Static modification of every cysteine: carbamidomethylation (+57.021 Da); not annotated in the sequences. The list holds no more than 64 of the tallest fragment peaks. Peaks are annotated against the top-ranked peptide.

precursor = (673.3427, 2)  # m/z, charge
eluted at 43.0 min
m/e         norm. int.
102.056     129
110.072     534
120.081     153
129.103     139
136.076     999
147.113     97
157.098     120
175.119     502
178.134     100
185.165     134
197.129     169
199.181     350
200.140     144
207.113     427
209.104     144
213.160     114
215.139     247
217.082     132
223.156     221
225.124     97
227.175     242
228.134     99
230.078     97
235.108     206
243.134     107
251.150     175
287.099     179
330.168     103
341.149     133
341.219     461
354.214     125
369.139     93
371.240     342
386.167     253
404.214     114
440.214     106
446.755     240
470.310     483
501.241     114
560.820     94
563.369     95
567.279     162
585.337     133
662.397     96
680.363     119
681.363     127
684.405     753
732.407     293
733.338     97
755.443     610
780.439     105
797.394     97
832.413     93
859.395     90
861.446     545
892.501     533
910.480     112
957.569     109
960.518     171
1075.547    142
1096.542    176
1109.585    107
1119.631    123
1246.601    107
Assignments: 861.446 is y7, 175.119 is y1, 470.310 is y4, 371.240 is y3, 732.407 is y6, 386.167 is b4, 287.099 is int. GND, 960.518 is y8, 120.081 is F immonium, 1075.547 is y9, 129.103 is a2, 585.337 is y5, 102.056 is E immonium, 354.214 is y3-17, 157.098 is b2, 1246.601 is y11, 369.139 is b4-17
Rank 1: VGNDVEFDVPVR
Confidence: 0.99
PTMs: none | Molecular formula: C59H92N16O20 | Theoretical neutral mass: 1344.6674 Da | Backbone bonds with an ion: 10 of 11 | Measured neutral mass: 1344.671 Da | Order taken from the database: P10-V11
Likely interfering peptide: LINLHAPAEVLR (2+), giving 227.175 is b2, 341.219 is b3, 662.397 is b6, 684.405 is y6, 755.443 is y7, 892.501 is y8, 1119.631 is y10

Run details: The proteins had been digested by trypsin. Tandem mass spectra were obtained by HCD.